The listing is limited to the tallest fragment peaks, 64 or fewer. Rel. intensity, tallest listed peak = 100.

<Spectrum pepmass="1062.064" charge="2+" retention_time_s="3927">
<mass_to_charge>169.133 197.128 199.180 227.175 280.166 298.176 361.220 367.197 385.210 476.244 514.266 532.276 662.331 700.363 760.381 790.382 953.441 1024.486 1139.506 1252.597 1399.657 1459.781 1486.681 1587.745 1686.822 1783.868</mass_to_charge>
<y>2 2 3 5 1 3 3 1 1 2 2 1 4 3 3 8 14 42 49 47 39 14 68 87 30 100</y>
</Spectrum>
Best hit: LLLPVTSFLDAYQWDVSR
Confidence: confident
Modified residues: none
Elemental formula: C100H151N23O28
Source protein: Uncharacterized protein (PPAR00522_LOCUS7803, A0A7S0UTY2)
Neutral mass: 2122.113 Da
Fragment assignments:
361.220,y3
476.244,y4
662.331,y5
790.382,y6
953.441,y7
1024.486,y8
1139.506,y9
1252.597,y10
1399.657,y11
1486.681,y12
1587.745,y13
1686.822,y14
1783.868,y15
227.175,b2
199.180,a2
169.133,int. PV-CO
197.128,int. PV
280.166,int. PVT-H2O
298.176,int. PVT
385.210,int. PVTS
532.276,int. PVTSF

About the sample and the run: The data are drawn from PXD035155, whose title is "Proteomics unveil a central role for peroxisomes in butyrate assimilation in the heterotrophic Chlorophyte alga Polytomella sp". organism=Polytomella sp. SAG 198.80. Experimental condition: strain: SAG 198.80; material: cells; medium: HBP medium with butyrate (1 gC/L); time: exponential growth phase. Proteins were subjected to digestion with trypsin. For these measurements the instrument was Q Exactive HF.